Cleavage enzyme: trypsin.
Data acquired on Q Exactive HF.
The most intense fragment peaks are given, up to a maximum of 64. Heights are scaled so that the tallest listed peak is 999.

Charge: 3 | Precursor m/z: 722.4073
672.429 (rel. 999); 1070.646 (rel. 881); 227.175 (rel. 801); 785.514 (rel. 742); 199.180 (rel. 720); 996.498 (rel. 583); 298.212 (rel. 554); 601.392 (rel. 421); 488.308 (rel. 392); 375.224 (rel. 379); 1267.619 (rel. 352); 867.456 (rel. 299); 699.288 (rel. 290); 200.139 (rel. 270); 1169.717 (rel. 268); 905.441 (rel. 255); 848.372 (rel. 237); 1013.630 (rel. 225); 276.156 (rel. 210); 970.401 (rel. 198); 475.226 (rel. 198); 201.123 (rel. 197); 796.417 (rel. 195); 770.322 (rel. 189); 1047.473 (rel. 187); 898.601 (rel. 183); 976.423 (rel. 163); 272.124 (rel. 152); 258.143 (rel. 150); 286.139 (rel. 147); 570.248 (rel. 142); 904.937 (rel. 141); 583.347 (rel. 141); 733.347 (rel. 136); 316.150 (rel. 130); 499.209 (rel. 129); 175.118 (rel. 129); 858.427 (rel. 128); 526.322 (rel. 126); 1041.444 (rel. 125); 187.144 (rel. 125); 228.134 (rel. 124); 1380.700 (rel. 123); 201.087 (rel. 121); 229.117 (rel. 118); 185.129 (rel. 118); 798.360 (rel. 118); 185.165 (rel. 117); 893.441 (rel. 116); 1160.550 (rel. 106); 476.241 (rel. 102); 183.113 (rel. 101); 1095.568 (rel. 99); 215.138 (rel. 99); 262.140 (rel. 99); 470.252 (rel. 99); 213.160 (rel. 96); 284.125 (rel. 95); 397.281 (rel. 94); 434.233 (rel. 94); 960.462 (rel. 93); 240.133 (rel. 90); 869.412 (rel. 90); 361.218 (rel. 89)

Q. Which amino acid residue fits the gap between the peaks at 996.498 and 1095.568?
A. Taking the difference yields 99.070, in agreement with valine (V), residue mass 99.068.

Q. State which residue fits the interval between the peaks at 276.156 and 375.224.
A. Between the peaks lies a gap of 99.068, matching valine (V), for which the residue mass is 99.068.

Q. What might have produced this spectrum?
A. ILAPEGSQAEVGDLIAIIVEK, probability 99%

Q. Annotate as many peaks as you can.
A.
- internal LA, 185.13
- internal IV-CO, 185.17
- a(2), 199.18
- internal AE, 201.09
- internal EV-CO, 201.12
- internal IV, 213.16
- b(2), 227.18
- internal EV, 229.12
- y(2)-H2O, 258.14
- internal VGD, 272.12
- y(2), 276.16
- internal PEG, 284.13
- internal EVG, 286.14
- b(3), 298.21
- y(3), 375.22
- internal AIIV, 397.28
- y(4), 488.31
- internal PEGSQA, 570.25
- y(5), 601.39
- y(6), 672.43
- y(7), 785.51
- b(8), 796.42
- b(9), 867.46
- y(8), 898.60
- b(10), 996.50
- y(9), 1013.63
- y(10), 1070.65
- b(11), 1095.57
- y(11), 1169.72
- b(13), 1267.62
- b(14), 1380.70